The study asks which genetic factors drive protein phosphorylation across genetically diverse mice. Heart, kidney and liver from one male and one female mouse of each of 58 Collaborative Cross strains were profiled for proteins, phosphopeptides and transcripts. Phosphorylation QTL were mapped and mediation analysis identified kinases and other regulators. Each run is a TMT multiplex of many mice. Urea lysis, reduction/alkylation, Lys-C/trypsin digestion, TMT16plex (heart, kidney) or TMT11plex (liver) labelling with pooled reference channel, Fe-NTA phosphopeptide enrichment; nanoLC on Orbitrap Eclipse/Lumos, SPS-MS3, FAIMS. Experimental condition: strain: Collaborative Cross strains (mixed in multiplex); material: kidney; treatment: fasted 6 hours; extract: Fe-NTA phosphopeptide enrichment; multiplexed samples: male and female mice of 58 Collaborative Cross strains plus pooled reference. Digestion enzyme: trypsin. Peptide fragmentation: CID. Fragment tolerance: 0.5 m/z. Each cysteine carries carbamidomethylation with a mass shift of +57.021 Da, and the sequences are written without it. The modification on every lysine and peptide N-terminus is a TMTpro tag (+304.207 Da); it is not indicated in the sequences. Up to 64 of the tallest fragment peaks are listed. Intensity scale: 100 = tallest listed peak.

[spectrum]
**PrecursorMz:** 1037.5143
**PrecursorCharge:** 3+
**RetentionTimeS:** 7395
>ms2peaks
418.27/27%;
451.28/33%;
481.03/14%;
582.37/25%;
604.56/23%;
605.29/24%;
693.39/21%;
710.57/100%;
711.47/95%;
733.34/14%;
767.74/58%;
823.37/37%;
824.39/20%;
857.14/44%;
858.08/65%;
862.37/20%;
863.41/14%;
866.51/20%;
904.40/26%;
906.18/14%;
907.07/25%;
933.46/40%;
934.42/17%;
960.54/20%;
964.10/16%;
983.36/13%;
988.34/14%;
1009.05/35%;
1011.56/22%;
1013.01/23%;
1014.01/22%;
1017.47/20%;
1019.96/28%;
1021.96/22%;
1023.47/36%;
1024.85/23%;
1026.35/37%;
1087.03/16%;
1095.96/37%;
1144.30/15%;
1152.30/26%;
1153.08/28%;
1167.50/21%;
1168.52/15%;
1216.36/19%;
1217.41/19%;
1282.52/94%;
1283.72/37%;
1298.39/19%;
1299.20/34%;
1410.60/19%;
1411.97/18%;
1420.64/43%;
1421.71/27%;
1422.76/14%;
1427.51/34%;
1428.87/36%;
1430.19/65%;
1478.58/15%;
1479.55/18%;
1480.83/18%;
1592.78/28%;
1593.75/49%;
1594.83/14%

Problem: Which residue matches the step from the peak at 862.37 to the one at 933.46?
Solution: For a gap of 71.09, the match is alanine (A), with residue mass 71.04.

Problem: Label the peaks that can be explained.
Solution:
451.28 y1
582.37 y2
710.57 y3
823.37 y4
960.54 y5
481.03 y5(2+)
1420.64 y9
767.74 y10(2+)
418.27 b1
733.34 b3
862.37 b4
933.46 b5
1167.50 b7
1282.52 b8
1410.60 b9
1144.30 b16(2+)
693.39 y3-NH3
1298.39 y19-H3PO4(2+)
1592.78 b11-H3PO4
1095.96 b16-H3PO4(2+)
1152.30 b17-H3PO4(2+)
1216.36 b18-H3PO4(2+)
824.39 y4 iso1
863.41 b4 iso1
934.42 b5 iso1
1168.52 b7 iso1
1421.71 y9 iso1

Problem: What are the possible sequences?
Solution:
#1 LWEEAAYDQS(+79.97)LPDFTHIQMK | good, 90%
#2 LWEEAAYDQSLPDFT(+79.97)HIQMK | speculative, 5%
Same sequence; the site is what is uncertain.

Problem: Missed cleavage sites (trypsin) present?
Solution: None were missed.

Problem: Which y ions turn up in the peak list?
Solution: y1, y2, y3, y4, y5, y9 and y10.

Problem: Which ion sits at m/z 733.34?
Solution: At m/z 733.34 the ion is b3, which denotes the first 3 residues (LWE), charge 1+.

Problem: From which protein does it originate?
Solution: Barttin (Bsnd, Q8VIM4), residues 98 to 117.